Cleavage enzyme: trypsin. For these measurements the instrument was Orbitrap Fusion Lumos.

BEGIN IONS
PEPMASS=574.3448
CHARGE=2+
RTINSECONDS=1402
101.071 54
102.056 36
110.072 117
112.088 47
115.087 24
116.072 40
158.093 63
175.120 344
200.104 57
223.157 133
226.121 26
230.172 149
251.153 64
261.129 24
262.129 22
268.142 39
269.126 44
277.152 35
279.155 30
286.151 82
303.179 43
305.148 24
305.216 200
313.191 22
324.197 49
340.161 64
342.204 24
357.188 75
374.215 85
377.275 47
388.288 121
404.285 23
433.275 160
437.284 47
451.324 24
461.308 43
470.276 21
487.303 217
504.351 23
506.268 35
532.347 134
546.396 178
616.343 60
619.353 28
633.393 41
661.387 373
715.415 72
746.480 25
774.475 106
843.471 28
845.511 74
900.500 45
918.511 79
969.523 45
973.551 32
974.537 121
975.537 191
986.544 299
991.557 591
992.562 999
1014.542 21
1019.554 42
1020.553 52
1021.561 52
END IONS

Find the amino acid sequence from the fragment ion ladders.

The precursor has m/z 574.3448 and charge 2+, which gives a neutral mass of 1146.675 Da.

The y series goes from the C-terminus, and its starting value is water plus a proton (19.018):
y1 175.120: +156.102 = R
y2 303.179: +128.059 = Q
y3 374.215: +71.036 = A
y4 487.303: +113.088 = L/I
y5 616.343: +129.040 = E
y6 715.415: +99.072 = V
The gap from the last y ion to the whole peptide (MH+) is 432.27, which corresponds to Q with the terminal +304.21

We read the b series from the N-terminus, starting from a proton (1.007):
b1 433.275: +432.268 = Q with the terminal +304.21
b2 532.347: +99.072 = V
b3 661.387: +129.040 = E
b4 774.475: +113.088 = L/I
b5 845.511: +71.036 = A
b6 973.551: +128.040 = Q
Between the last b ion and the whole peptide (MH+ - H2O): 156.12 = R

The matching sequence is [+304.2071]-QVEIAQR, which has a calculated mass of 1146.668 Da. Telling L from I takes more than these masses.

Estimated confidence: 99%
Identified fragments: 661.39 (b3), 175.12 (y1), 487.30 (y4), 305.22 (intact tag), 433.28 (b1), 532.35 (b2), 774.48 (b4), 374.22 (y3), 286.15 (y2-17), 357.19 (y3-17), 845.51 (b5), 715.42 (y6), 158.09 (y1-17), 616.34 (y5), 101.07 (Imm-Q), 112.09 (Imm-R-17), 303.18 (y2), 633.39 (a3), 102.06 (Imm-E), 973.55 (b6), 746.48 (a4), 342.20 (int(VEI)), 504.35 (a2), 313.19 (int(IAQ)), 470.28 (y4-17)